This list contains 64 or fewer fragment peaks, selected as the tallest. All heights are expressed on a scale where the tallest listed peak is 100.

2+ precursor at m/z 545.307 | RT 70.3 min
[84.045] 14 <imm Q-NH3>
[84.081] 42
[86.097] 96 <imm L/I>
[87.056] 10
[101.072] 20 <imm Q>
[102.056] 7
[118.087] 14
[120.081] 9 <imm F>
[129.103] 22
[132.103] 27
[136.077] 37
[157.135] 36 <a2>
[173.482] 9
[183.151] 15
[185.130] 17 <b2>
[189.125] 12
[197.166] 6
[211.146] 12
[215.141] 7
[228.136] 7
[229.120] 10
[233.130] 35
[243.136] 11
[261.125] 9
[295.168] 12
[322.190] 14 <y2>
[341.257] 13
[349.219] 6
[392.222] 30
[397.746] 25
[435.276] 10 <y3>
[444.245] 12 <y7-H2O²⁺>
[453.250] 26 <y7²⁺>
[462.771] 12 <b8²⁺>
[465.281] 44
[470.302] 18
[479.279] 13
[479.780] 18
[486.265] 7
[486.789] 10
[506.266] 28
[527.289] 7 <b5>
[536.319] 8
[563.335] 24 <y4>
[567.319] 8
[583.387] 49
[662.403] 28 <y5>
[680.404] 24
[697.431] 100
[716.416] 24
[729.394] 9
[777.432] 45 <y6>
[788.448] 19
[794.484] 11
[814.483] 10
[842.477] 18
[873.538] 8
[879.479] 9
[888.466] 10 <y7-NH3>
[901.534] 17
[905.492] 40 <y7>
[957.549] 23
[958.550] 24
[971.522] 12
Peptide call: ALQDVQIRF
Probability correct: 99%
Other candidates: none
Mods: none; Theoretical neutral mass: 1088.5978 Da; Cleavages seen: 7 of 8; Organism: Homo sapiens; Residues whose order the peaks leave open: A1-L2
Apparently also in the isolation window: KVIEINPYL, charge 2, m/z 544.82; its peaks: 132.10 y1, 295.17 y2, 341.26 b3, 392.22 y3, 470.30 b4, 506.27 y4, 583.39 b5, 697.43 b6, 794.48 b7, 957.55 b8

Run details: Derived from Homo sapiens. No protease digestion was performed before the peptides were measured. MS instrument: Orbitrap Fusion | fragmentation: HCD.